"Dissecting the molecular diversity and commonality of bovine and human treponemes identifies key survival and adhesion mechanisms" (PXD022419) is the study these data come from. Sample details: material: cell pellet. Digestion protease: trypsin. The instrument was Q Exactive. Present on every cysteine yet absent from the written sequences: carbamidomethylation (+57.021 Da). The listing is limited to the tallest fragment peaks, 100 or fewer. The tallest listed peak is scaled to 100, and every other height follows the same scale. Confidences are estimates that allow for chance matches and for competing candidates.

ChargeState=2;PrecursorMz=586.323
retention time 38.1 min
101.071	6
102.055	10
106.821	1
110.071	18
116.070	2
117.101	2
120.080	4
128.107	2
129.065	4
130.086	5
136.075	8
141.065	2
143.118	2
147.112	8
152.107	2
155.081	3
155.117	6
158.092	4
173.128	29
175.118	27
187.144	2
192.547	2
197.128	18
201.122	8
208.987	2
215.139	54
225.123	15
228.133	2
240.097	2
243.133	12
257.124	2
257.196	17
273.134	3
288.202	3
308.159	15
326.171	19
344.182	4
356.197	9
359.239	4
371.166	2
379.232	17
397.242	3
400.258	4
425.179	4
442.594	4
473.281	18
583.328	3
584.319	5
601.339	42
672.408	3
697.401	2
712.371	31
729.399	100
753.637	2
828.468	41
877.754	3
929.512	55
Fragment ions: 175.118 is y1, 288.202 is y2, 359.239 is y3, 473.281 is y4, 601.339 is y5, 729.399 is y6, 828.468 is y7, 929.512 is y8, 243.133 is b2, 344.182 is b3, 158.092 is y1-NH3, 712.371 is y6-NH3, 225.123 is b2-H2O, 326.171 is b3-H2O, 102.055 is a1, 215.139 is a2, 173.128 is int(TV-CO), 201.122 is int(TV), 228.133 is int(VQ), 257.124 is int(QQ), 371.166 is int(QQN), 101.071 is immonium Q
Assignment: ELTVQQNALR (prob. 0.99)
Formula: C49H86N16O17
Share of listed intensity explained: 72%
Bond coverage: 8 of 9
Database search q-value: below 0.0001
Order not fixed by the main ion series: E1-L2